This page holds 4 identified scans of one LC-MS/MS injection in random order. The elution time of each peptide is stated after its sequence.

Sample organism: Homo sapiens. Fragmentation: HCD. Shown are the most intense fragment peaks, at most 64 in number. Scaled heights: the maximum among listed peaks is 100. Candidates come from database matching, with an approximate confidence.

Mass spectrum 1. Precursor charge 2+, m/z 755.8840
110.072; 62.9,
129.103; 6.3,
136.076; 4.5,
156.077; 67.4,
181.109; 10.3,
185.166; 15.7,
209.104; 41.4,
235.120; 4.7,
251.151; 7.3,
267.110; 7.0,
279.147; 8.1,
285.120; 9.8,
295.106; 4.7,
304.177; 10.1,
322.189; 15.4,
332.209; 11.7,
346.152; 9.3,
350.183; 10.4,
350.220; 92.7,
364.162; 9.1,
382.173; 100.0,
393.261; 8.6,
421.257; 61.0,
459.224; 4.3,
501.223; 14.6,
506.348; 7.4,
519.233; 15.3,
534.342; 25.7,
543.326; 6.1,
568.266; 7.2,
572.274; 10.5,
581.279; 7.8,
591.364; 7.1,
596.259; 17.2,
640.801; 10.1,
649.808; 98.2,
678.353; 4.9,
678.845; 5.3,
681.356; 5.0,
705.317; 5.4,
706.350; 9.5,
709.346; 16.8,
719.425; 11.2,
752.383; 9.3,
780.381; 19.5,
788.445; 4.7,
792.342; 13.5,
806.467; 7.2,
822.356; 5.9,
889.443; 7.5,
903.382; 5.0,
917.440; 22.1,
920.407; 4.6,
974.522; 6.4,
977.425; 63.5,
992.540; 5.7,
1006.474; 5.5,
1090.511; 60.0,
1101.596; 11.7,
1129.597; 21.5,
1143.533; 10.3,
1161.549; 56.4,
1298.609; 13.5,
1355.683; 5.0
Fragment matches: y1 +H (156.077); y2 +E (285.120); y3 +P (382.173); y4 +H (519.233); y5 +W (705.317); y6 +S (792.342); y7 +Q (920.407); y8 +G (977.425); y9 +L (1090.511); y10 +A (1161.549); y10^2 (581.279); y11 +H (1298.609); y11^2 (649.808); y12^2 +I (706.350); b3 +VIH (350.220); b4 +A (421.257); b5 +L (534.342); b6 +G (591.364); b7 +Q (719.425); b9 +SW (992.540); b10 +H (1129.597); b12 +PE (1355.683); b12^2 (678.353); y2-H2O (267.110); y3-H2O (364.162); y4-H2O (501.223); y7-NH3 (903.382); y10-H2O (1143.533); y10-H2O^2 (572.274); y11-H2O^2 (640.801); b3-H2O (332.209); b8-H2O (788.445); b9-H2O (974.522); a2 (185.166); a4 (393.261); a5 (506.348); a10 (1101.596); internal HA-CO (181.109); internal HA (209.104); internal HP (235.120); internal IH (251.151); internal IHA (322.189); imm. H (110.072)
Putative peptide: VIHALGQSWHPEH
Reliability: 99%
RT (min): 32.6

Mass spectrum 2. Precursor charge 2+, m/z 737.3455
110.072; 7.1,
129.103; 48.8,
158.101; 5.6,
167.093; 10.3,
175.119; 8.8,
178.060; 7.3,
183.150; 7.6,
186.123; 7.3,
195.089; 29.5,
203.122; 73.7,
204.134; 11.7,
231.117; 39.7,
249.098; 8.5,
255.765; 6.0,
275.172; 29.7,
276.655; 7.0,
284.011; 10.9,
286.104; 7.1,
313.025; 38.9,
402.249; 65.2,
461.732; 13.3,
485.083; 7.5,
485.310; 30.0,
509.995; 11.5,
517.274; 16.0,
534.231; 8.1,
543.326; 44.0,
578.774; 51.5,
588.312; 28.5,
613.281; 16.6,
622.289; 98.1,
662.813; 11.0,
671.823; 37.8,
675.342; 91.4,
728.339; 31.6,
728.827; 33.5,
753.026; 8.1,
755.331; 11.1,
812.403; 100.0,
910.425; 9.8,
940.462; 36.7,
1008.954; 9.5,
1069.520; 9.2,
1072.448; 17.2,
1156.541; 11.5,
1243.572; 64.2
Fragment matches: y1 +R (175.119); y3 +LN (402.249); y4 +D (517.274); y5 +A (588.312); y6 +S (675.342); y7 +H (812.403); y8 +Q (940.462); y9 +E (1069.520); y10 +S (1156.541); y10^2 (578.774); y11 +S (1243.572); y11^2 (622.289); y12^2 +V (671.823); b2 +MV (231.117); b5 +SSE (534.231); b10 (1072.448); y8-H2O^2 (461.732); y11-H2O^2 (613.281); y12-H2O^2 (662.813); a2 (203.122); prec-H2O^2 (728.339); prec-NH3^2 (728.827); imm. H (110.072)
Putative peptide: MVSSEQHSADLNR
Reliability: 99%
RT (min): 22.0

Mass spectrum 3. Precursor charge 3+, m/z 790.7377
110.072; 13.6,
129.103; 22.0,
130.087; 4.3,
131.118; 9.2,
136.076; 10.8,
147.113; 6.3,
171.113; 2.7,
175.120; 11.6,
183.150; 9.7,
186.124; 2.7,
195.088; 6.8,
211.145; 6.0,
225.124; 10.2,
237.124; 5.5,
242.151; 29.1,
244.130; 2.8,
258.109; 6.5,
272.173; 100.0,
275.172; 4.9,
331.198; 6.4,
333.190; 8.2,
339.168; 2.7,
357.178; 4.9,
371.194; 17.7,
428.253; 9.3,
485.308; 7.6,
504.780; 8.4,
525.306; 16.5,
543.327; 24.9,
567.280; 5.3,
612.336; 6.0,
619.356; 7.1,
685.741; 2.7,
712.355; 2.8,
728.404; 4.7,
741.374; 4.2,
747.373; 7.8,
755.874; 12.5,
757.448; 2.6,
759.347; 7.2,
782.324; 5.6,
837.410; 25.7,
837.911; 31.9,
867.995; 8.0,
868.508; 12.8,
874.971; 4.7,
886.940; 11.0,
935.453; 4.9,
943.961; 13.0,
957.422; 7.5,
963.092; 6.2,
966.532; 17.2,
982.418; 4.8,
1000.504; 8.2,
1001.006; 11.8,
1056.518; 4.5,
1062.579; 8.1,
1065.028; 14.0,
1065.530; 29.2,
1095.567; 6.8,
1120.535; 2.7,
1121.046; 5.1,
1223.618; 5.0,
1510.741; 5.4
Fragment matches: y1 +K (147.113); y3 +PS (331.198); y4 +P (428.253); y5 +P (525.306); y6 +S (612.336); y7 +E (741.374); y9 +PK (966.532); y10 +E (1095.567); y11 +Q (1223.618); y13^2 +EA (712.355); y14 +S (1510.741); y14^2 (755.874); y15^2 +Y (837.410); y16^2 +V (886.940); y17^2 +N (943.961); y18^2 +L (1000.504); y19^2 +E (1065.028); b2 +IQ (242.151); b3 +E (371.194); y1-H2O (129.103); y1-NH3 (130.087); y17-NH3^2 (935.453); y19-NH3^2 (1056.518); y20-NH3^2 (1120.535); b2-NH3 (225.124); internal ELN-H2O (339.168); internal ELN (357.178); imm. Y (136.076); y15^2+i (837.911); y18^2+i (1001.006); y19^2+i (1065.530); y20-NH3^2+i (1121.046)
Putative peptide: IQELNVYSEAQEPKESPPPSK
Reliability: 99%
RT (min): 35.4

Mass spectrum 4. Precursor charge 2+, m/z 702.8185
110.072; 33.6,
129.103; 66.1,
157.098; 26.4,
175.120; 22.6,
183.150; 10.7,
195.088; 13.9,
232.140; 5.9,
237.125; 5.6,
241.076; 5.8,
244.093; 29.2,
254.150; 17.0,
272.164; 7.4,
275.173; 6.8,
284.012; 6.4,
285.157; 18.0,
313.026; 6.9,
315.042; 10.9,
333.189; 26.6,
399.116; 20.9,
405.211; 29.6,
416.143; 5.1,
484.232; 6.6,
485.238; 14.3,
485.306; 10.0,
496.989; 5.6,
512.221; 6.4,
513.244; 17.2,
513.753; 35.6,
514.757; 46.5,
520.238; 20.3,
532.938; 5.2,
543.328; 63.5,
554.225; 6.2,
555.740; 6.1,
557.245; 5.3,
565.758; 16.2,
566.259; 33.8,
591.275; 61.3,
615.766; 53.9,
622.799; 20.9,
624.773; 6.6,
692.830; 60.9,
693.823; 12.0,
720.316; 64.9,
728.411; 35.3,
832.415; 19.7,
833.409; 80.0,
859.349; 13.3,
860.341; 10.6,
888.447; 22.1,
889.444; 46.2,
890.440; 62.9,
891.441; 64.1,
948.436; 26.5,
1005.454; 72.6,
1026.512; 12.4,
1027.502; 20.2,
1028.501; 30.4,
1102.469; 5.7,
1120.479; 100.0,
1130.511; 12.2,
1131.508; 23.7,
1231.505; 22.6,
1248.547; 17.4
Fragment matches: y1 +R (175.120); y3 +TE (405.211); y4 +D (520.238); y5 +A (591.275); y6 +E (720.316); y7 +L (833.409); y8 +D (948.436); y9 +G (1005.454); y10 +D (1120.479); y11 +Q (1248.547); y11^2 (624.773); b2 +GV (157.098); b3 +Q (285.157); y10-H2O (1102.469); y11-NH3 (1231.505); y11-H2O^2 (615.766); b6-H2O (554.225); a2 (129.103); internal QD (244.093); internal QDGD (416.143)
Putative peptide: GVQDGDLEADTER
Reliability: 99%
RT (min): 27.7